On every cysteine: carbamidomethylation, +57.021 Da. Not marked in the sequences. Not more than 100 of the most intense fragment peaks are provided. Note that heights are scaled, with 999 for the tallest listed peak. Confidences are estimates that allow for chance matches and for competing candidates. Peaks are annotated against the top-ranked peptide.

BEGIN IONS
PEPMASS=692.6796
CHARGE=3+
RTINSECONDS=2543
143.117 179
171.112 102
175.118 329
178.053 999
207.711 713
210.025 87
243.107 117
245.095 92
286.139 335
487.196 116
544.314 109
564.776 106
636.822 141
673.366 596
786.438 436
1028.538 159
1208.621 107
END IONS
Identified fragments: a2 143.117 | b2 171.112 | y1 175.118 | internal NQ 243.107 | internal PM(ox) 245.095 | b3 286.139 | internal NQPM(ox) 487.196 | y4 544.314 | y10++ 636.822 | y5 673.366 | y6 786.438 | y8 1028.538
Best hit: VADLYNQPM(ox)NQIEQQLR
How sure: 99%
Also possible: none close
Chemical formula: C88H142N26O30S | Theoretical neutral mass: 2075.0106 Da | Explained intensity: 57% | Bonds covered: 8 of 16 | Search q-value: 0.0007 | Precursor neutral mass: 2075.017 Da

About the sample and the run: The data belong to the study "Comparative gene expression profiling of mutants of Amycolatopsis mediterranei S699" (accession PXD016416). Species: Amycolatopsis mediterranei S699. Recorded for this sample: material: cells. Digested with trypsin. Acquisition instrument: Q Exactive.